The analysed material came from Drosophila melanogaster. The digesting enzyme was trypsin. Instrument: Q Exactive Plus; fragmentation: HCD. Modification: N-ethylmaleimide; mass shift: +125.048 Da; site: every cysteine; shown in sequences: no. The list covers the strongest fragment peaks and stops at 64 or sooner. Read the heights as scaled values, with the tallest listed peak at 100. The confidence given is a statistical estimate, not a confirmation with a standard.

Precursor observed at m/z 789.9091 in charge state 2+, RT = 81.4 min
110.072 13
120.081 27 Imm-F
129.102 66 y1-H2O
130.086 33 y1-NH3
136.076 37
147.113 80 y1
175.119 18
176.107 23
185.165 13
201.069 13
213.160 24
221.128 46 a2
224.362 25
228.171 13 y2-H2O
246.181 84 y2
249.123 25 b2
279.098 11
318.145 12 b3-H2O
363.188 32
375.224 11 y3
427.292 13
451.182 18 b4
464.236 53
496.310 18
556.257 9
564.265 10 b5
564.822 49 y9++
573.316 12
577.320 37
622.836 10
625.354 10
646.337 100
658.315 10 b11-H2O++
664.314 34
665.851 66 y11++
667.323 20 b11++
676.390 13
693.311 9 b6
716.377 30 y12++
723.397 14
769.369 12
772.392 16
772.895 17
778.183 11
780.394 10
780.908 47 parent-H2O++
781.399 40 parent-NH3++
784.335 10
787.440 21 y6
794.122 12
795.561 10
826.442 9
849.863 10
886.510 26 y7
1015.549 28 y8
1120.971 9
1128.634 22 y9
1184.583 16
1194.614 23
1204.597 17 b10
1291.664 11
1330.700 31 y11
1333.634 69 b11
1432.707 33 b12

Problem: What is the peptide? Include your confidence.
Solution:
  FTSDLEVRQQEVK, probability 99%